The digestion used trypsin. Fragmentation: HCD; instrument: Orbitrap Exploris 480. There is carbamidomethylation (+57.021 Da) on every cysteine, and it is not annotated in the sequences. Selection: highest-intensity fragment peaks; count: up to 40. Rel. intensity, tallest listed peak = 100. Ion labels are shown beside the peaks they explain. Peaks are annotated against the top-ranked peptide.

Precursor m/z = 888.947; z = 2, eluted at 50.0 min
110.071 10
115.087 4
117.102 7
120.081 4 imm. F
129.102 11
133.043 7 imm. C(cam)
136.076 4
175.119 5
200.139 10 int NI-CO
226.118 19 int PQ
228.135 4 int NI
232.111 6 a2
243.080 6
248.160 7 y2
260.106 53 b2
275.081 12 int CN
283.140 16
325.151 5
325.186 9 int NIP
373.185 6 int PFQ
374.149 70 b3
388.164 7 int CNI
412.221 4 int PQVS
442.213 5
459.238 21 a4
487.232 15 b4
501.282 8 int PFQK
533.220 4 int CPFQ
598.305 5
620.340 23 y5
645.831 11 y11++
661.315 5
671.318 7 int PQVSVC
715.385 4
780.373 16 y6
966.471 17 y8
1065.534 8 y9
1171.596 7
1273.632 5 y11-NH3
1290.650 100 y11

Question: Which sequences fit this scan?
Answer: VCNIPQVSVCPFQKT
Probability correct: 99%